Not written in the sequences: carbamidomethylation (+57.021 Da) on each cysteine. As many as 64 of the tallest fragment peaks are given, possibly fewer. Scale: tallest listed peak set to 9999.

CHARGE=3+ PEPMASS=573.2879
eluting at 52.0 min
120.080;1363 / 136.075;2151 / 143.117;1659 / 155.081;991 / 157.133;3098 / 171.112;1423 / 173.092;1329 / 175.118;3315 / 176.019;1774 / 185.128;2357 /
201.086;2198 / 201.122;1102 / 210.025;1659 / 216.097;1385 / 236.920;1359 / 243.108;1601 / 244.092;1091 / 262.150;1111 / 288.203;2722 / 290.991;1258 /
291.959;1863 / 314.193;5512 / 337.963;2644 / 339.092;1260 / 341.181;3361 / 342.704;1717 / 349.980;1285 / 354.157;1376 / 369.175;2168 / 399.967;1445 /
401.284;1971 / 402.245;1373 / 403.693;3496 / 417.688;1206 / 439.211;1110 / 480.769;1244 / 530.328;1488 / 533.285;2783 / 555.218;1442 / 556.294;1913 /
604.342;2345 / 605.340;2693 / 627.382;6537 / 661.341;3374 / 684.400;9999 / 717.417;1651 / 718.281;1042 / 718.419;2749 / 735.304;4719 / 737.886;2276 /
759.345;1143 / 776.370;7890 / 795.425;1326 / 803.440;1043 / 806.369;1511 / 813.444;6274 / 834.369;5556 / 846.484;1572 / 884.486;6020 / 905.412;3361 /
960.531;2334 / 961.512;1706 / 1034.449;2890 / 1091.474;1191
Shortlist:
- NEGRDYVAEGPQ(deam)ILR (99%)
PTMs: deamidation on Q12 | Precursor error: -0.7 ppm | Bonds covered: 10 of 14 | Neutral mass: 1716.842 Da | Stretches of unproven order: N1-E2, G3-Y6
Explained peaks:
- imm. Y, 136.08
- VA-CO internal, 143.12
- GP internal, 155.08
- VA internal, 171.11
- AE-CO internal, 173.09
- y1, 175.12
- AE internal, 201.09
- a2, 216.10
- b2, 244.09
- y2, 288.20
- y5^2, 314.19
- y6^2, 342.70
- y3, 401.28
- b7^2, 417.69
- y4, 530.33
- b5-NH3, 555.22
- y5, 627.38
- y6, 684.40
- b6-NH3, 718.28
- b6, 735.30
- y13^2, 737.89
- y7-H2O, 795.43
- y7, 813.44
- b7, 834.37
- y8, 884.49
- b8, 905.41
- b9, 1034.45
- b10, 1091.47

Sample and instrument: Cleavage enzyme: trypsin. Precursor fragmentation: HCD.